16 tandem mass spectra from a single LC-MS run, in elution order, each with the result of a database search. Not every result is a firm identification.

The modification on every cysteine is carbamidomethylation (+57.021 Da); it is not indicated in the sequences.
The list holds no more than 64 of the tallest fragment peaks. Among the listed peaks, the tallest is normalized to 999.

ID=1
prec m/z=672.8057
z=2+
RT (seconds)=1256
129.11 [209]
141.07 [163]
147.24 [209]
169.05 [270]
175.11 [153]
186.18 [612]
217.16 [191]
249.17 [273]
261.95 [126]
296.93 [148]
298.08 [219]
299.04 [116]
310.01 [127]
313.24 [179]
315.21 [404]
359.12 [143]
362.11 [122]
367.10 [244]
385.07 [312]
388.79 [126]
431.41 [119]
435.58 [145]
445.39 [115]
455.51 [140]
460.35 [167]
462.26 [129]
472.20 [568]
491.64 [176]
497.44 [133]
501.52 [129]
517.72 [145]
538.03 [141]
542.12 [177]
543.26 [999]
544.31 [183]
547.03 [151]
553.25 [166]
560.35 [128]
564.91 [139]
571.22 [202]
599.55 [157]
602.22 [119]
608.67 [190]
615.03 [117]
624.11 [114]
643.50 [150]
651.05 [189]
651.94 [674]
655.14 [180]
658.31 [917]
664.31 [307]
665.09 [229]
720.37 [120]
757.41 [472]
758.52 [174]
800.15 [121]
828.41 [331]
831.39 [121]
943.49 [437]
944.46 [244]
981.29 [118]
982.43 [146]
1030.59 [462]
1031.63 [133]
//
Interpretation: unidentified

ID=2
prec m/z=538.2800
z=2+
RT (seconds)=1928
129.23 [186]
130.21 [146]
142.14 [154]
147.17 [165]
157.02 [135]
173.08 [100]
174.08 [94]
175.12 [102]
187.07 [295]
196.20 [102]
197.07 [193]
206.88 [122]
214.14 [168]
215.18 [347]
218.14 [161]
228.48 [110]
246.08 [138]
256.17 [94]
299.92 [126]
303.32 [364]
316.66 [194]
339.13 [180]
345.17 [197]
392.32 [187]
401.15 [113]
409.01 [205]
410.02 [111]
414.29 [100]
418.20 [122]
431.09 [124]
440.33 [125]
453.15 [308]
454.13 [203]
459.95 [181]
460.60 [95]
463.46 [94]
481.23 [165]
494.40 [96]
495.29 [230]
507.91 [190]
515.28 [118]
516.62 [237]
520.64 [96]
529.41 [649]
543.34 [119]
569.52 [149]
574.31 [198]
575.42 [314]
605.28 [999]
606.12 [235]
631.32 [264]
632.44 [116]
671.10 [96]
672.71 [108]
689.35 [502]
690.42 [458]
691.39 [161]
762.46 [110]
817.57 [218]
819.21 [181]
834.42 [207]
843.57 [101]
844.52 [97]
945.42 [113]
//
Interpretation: QLNDPYVAR
Estimated confidence: probable
Molecular formula: C47H74N14O15
Monoisotopic mass: 1074.5458 Da
Share of listed intensity explained: 30%
Fragment annotation: 157.02 is y1-18, 175.12 is y1, 214.14 is a2, 246.08 is y2, 303.32 is y5^2, 339.13 is b3-17, 345.17 is y3, 453.15 is b4-18, 529.41 is precursor-18^2, 605.28 is y5, 606.12 is y5 M+1, 834.42 is y7

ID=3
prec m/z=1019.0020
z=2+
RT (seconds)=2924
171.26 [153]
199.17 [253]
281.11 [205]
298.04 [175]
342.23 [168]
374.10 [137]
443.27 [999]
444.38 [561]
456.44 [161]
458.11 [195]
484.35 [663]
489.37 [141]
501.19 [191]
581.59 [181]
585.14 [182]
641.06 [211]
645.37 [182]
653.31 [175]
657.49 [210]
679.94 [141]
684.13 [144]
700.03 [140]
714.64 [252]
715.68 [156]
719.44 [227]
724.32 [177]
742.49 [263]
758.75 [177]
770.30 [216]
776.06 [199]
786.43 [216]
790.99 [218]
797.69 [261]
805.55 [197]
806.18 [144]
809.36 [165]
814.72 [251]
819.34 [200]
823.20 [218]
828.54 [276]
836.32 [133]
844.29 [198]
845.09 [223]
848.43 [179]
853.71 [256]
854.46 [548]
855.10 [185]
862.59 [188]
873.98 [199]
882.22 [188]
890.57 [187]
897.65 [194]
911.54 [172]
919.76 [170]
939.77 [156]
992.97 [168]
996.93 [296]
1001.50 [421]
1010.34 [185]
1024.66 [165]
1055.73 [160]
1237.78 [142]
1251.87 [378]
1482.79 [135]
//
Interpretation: unidentified

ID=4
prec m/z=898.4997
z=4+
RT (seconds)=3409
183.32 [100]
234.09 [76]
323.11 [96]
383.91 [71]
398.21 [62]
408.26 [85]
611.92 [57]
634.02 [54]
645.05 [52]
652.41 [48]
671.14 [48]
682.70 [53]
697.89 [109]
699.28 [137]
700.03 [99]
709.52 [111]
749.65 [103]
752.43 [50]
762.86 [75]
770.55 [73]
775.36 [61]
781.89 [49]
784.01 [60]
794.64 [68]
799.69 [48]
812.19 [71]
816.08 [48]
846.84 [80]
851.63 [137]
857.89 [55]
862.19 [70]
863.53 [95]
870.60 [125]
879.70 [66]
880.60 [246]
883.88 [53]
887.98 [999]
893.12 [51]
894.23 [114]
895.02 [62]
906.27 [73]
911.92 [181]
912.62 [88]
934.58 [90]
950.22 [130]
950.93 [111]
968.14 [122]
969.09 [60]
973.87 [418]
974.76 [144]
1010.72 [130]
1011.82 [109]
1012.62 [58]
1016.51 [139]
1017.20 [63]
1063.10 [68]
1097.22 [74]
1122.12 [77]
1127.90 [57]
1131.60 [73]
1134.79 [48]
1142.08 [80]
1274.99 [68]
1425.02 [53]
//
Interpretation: unassigned

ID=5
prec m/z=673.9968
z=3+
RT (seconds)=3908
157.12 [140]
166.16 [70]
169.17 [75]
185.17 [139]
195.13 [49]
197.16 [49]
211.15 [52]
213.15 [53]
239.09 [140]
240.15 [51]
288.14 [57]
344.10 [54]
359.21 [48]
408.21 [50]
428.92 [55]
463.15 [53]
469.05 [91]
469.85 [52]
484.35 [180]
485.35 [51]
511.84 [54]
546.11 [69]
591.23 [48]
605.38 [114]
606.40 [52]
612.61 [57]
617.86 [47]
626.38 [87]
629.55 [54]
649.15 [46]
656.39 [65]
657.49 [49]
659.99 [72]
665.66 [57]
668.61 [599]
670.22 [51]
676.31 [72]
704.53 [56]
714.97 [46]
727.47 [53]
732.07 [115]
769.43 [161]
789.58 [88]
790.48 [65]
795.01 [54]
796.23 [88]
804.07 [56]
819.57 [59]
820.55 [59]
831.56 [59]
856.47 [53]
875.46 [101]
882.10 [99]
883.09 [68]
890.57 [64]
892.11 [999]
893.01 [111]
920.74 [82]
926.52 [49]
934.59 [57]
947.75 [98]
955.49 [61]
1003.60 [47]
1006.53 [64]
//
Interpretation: no reliable match

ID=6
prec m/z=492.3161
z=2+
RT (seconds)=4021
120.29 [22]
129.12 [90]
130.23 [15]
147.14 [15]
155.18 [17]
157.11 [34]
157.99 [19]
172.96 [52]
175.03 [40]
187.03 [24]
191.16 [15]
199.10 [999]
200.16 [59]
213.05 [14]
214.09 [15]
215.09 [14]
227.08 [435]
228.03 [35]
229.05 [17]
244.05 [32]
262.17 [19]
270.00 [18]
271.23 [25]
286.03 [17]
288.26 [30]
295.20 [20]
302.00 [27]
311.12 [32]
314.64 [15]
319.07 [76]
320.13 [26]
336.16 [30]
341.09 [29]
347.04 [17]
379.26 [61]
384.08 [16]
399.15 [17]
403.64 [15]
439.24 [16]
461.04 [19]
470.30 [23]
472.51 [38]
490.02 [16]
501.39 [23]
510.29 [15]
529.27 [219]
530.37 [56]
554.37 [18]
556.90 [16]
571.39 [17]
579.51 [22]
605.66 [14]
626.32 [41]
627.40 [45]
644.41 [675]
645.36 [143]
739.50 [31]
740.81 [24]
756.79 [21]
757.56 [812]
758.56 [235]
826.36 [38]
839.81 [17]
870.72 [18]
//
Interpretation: unidentified

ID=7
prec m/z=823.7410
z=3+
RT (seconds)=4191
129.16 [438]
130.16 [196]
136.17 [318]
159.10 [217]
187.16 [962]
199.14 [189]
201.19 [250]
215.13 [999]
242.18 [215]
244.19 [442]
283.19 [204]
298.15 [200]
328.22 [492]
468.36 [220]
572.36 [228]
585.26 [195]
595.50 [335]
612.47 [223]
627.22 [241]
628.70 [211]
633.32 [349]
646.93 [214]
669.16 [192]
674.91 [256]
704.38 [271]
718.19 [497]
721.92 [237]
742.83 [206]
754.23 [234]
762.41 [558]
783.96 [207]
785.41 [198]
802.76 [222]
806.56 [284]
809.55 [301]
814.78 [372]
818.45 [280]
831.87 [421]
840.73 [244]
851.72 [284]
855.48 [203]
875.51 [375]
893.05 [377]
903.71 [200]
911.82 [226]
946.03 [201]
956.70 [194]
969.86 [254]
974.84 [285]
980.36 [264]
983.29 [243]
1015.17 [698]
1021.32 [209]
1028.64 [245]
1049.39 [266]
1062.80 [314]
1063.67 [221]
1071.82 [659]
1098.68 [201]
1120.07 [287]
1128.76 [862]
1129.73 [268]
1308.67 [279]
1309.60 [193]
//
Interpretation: unknown

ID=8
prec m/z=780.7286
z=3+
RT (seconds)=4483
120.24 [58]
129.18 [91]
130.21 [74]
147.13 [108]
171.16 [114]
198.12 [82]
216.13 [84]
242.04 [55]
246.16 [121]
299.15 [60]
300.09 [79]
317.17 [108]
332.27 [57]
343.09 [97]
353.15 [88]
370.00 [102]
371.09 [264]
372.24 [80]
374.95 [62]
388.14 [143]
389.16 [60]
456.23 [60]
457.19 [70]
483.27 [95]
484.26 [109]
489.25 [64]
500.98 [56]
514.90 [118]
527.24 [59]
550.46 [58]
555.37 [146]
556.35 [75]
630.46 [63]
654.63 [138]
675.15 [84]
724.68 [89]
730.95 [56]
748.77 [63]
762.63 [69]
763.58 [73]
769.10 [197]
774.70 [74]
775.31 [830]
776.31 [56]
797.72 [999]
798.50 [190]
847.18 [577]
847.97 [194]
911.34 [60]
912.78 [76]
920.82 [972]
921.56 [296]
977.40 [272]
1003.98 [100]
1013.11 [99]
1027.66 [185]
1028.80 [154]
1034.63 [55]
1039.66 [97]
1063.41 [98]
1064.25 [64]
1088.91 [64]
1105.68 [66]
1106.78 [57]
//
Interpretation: QSTAIFVGGGDMAAGERVFEAVK
Estimated confidence: secure
Molecular formula: C102H162N28O33S
Monoisotopic mass: 2339.1580 Da
Share of listed intensity explained: 51%
Fragment annotation: 147.13 is y1, 198.12 is b2-18, 216.13 is b2, 246.16 is y2, 317.17 is y3 or b3, 371.09 is b4-17, 372.24 is b4-17 M+1, 388.14 is b4, 483.27 is b5-18, 484.26 is b5-17, 489.25 is y8^2, 654.63 is y12^2, 769.10 is y15^2, 774.70 is precursor-18^3, 797.72 is y16^2, 847.18 is y17^2, 920.82 is y18^2, 977.40 is y8 or y19^2, 1034.63 is y9, 1063.41 is y21^2, 1105.68 is y10, 1106.78 is y10 M+1

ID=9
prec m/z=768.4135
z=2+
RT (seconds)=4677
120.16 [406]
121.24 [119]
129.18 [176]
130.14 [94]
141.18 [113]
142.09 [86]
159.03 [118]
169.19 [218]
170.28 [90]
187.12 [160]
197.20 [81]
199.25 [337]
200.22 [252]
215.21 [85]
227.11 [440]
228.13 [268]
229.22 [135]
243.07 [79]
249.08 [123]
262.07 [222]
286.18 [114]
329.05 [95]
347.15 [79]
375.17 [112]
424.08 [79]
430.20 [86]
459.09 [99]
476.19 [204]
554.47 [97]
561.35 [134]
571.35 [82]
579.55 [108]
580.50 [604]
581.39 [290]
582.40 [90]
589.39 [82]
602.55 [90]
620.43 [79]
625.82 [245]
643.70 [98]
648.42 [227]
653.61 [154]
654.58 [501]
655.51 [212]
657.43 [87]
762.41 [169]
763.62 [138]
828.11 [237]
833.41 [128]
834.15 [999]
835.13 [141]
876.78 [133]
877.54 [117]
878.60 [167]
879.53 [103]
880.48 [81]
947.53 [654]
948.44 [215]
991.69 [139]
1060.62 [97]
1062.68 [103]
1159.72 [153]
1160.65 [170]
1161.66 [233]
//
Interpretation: LTFNIGQNPFGTVK
Estimated confidence: probable
Molecular formula: C71H110N18O20
Monoisotopic mass: 1534.8144 Da
Share of listed intensity explained: 25%
Fragment annotation: 120.16 is Imm-F, 129.18 is y1-18, 187.12 is a2, 197.20 is b2-18, 215.21 is b2, 347.15 is y3, 459.09 is b4-17, 476.19 is b4, 561.35 is a5, 571.35 is b5-18, 589.39 is b5, 648.42 is y6, 762.41 is y7, 947.53 is y9, 948.44 is y9 M+1, 1060.62 is y10

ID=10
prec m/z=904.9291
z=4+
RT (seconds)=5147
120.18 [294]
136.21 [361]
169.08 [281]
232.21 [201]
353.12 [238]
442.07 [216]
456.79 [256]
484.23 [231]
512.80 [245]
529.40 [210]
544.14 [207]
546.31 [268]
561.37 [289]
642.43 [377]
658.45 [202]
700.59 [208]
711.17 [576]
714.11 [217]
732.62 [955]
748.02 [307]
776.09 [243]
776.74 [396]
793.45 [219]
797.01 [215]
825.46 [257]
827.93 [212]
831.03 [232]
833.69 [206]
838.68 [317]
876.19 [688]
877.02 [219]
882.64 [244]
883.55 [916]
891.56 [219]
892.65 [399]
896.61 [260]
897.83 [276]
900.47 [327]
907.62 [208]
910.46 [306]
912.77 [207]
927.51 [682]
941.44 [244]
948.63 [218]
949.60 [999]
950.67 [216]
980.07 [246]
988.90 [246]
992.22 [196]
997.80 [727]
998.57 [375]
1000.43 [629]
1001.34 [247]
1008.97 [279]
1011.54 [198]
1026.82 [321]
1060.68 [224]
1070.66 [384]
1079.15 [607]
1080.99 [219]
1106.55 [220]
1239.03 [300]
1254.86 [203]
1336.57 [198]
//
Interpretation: MGEPNLTALPVSSYSATFTVSPEGDGSKVEWM(+15.99)GR
Estimated confidence: probable
Molecular formula: C157H242N40O54S2
Monoisotopic mass: 3615.6861 Da
Share of listed intensity explained: 35%
Fragment annotation: 120.18 is Imm-F, 136.21 is Imm-Y, 232.21 is y2, 529.40 is b5, 642.43 is b6, 732.62 is y13^2, 776.09 is y14^2, 793.45 is y6, 825.46 is y15^2, 876.19 is y16^2, 897.83 is y25^3, 900.47 is precursor-18^4, 927.51 is b9, 949.60 is y17^2, 1000.43 is y18^2, 1079.15 is y20^2

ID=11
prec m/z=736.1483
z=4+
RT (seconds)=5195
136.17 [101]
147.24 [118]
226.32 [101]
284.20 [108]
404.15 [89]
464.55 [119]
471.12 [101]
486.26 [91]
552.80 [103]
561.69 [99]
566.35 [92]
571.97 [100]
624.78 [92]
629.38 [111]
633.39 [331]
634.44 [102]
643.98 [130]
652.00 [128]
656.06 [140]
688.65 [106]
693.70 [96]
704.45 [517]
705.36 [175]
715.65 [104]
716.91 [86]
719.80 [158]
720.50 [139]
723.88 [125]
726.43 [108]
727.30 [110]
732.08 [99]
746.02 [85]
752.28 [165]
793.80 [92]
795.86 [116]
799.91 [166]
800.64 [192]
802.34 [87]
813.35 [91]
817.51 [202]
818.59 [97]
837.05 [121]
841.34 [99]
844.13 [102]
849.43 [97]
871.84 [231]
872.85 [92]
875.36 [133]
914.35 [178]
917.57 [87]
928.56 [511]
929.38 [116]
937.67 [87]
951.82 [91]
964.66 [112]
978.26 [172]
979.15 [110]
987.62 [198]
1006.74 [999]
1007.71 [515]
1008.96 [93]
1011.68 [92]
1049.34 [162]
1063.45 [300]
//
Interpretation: TYRVQPGDTILFHAAAGGVGLIATQWAK
Estimated confidence: secure
Molecular formula: C135H209N37O37
Monoisotopic mass: 2940.5610 Da
Share of listed intensity explained: 46%
Fragment annotation: 136.17 is Imm-Y, 147.24 is y1, 404.15 is y3 or b3-17, 566.35 is b10^2, 633.39 is y5, 634.44 is y5 M+1, 704.45 is y6, 705.36 is y6 M+1, 800.64 is b14^2, 817.51 is y7, 818.59 is y7 M+1, 849.43 is y17^2, 871.84 is b16^2, 917.57 is b8, 928.56 is b18^2, 978.26 is b19^2, 987.62 is y9, 1006.74 is b20^2, 1063.45 is b21^2

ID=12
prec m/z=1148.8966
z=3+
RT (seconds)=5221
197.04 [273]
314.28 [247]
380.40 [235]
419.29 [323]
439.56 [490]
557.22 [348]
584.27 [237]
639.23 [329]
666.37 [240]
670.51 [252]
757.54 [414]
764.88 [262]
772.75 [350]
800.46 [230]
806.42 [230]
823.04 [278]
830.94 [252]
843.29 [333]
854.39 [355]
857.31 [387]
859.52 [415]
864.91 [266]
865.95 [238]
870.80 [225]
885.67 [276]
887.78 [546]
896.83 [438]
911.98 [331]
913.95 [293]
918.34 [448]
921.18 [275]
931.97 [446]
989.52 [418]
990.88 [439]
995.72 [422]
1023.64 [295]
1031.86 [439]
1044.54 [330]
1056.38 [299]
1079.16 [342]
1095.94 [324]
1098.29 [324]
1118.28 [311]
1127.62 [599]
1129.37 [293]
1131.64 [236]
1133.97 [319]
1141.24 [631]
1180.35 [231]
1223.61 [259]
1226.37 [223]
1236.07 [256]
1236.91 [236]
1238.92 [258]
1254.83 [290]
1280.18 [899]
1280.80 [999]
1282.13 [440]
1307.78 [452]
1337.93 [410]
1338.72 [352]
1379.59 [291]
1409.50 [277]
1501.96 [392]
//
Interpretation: none found

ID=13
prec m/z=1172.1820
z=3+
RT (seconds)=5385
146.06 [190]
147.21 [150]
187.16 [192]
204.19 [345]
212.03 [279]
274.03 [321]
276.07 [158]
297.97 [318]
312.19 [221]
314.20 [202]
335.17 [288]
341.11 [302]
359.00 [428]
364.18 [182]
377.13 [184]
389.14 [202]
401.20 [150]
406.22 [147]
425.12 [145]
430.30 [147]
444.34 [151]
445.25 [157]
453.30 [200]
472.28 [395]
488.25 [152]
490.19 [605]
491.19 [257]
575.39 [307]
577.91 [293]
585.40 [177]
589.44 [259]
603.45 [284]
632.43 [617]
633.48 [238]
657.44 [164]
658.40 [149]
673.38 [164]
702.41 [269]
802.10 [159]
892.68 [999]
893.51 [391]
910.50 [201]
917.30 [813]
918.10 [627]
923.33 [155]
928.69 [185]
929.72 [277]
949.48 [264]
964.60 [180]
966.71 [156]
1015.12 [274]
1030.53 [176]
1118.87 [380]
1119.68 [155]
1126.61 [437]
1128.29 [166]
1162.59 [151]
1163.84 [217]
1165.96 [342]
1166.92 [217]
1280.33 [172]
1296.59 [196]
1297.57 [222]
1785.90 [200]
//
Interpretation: none found

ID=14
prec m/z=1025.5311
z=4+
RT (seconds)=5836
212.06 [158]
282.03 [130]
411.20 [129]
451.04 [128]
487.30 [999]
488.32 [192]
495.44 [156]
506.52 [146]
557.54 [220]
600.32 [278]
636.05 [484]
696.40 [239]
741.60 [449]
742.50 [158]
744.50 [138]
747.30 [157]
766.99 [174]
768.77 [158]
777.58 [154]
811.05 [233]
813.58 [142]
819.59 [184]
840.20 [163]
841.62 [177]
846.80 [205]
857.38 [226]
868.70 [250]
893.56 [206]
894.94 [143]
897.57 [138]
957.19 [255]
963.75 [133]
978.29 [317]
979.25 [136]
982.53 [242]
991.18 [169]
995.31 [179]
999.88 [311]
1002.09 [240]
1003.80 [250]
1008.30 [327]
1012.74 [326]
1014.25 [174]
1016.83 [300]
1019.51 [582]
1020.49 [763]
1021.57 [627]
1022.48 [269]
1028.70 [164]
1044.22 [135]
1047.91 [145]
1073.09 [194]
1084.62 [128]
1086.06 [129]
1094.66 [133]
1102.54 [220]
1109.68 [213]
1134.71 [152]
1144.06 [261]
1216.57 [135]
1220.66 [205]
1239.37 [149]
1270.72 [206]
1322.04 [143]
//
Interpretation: unknown

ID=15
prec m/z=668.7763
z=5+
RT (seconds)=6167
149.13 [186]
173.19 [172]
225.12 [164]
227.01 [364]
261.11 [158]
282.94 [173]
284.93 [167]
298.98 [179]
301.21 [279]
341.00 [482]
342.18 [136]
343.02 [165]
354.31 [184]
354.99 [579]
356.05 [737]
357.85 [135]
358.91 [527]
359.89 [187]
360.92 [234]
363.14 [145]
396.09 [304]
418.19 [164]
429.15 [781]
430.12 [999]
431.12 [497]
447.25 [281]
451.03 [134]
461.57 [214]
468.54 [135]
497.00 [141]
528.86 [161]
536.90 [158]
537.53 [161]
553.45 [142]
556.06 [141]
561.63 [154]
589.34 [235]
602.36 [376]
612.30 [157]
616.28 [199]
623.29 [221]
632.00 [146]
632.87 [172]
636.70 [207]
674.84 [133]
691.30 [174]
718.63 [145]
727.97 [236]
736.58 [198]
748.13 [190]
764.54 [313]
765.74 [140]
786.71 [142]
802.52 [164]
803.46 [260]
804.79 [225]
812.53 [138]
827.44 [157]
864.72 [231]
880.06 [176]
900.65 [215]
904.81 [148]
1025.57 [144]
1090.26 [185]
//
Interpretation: unknown

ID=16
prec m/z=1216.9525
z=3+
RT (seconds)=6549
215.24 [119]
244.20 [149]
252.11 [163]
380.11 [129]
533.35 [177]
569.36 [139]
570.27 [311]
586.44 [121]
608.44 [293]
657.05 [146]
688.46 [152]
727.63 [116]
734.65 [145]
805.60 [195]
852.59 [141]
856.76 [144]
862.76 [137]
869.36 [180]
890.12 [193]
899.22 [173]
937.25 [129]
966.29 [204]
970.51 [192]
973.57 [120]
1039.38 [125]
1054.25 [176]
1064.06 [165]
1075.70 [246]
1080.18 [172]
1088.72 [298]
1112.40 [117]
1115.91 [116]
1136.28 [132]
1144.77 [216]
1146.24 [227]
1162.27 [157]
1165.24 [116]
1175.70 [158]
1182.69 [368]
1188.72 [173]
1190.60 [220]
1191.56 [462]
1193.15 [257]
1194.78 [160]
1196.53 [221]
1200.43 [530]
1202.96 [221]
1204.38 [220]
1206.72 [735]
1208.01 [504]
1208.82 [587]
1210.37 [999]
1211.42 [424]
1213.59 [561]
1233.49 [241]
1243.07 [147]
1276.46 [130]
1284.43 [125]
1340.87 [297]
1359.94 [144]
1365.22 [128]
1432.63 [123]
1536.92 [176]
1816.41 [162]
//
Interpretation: no reliable match

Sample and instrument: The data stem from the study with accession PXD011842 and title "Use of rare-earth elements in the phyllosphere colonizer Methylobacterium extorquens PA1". Taxon: Methylorubrum extorquens PA1. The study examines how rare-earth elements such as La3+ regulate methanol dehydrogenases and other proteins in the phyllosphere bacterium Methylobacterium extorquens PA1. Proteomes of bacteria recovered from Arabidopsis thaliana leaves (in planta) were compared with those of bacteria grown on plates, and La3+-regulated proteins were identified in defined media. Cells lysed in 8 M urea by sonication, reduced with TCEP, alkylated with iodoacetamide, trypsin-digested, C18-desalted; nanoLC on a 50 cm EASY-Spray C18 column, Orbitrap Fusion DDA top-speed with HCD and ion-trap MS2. The sample: strain: PA1; material: bacterial cells. The sample was digested using trypsin. Instrument used: Orbitrap Fusion. Fragmentation used: HCD. Fragment m/z values are accurate only to about 0.5.